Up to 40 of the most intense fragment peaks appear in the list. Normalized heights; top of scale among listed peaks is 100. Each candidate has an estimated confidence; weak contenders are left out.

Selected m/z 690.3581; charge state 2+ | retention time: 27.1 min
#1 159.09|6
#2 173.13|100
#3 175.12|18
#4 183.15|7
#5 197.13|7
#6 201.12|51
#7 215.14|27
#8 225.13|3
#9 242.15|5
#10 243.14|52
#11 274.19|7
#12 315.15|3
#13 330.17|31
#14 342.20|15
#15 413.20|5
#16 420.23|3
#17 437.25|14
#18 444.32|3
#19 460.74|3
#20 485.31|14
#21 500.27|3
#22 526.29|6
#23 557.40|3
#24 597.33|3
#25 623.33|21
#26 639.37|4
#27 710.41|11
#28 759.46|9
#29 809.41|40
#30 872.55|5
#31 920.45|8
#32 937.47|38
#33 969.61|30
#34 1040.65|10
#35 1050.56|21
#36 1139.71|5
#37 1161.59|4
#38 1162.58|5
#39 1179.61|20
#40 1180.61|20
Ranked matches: {"SLEIQWWYVR": 0.99}
Elemental formula: C67H94N16O16; Error: -1.2 ppm; Explained intensity: 77%; Backbone bonds with an ion: 8 of 9; Protein match: V-set and transmembrane domain-containing protein 2-like protein (VSTM2L, Q96N03); Precursor neutral mass: 1378.702 Da; Termini: one end was not made by the enzyme; Residues whose order the peaks leave open: S1-L2
Ions assigned:
#1 159.09|6 W immonium
#2 173.13|100 a2
#3 175.12|18 y1
#4 183.15|7 ?
#5 197.13|7 ?
#6 201.12|51 b2
#7 215.14|27 internal LE-28
#8 225.13|3 ?
#9 242.15|5 internal IQ
#10 243.14|52 internal LE
#11 274.19|7 y2
#12 315.15|3 internal QW
#13 330.17|31 b3
#14 342.20|15 ?
#15 413.20|5 ?
#16 420.23|3 y3-17
#17 437.25|14 y3
#18 444.32|3 ?
#19 460.74|3 ?
#20 485.31|14 ?
#21 500.27|3 ?
#22 526.29|6 ?
#23 557.40|3 ?
#24 597.33|3 ?
#25 623.33|21 y4
#26 639.37|4 ?
#27 710.41|11 ?
#28 759.46|9 ?
#29 809.41|40 y5
#30 872.55|5 ?
#31 920.45|8 y6-17
#32 937.47|38 y6
#33 969.61|30 ?
#34 1040.65|10 ?
#35 1050.56|21 y7
#36 1139.71|5 ?
#37 1161.59|4 y8-18
#38 1162.58|5 y8-17
#39 1179.61|20 y8
#40 1180.61|20 y8 13C

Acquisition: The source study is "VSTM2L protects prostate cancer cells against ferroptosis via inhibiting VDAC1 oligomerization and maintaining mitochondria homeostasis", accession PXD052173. In terms of species, the sample is from Homo sapiens. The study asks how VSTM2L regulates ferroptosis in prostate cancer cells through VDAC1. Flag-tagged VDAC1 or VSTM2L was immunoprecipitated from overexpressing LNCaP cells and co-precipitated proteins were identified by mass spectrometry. Conditions of this sample: strain: LNCaP; material: cells; health: prostate cancer; genotype: overexpression of 3xFlag-VSTM2L; treatment: anti-Flag pull-down of VSTM2L; extract: anti-Flag immunoprecipitate, gel bands. Digestion: trypsin. Acquisition details: instrument Q Exactive HF, fragmentation HCD.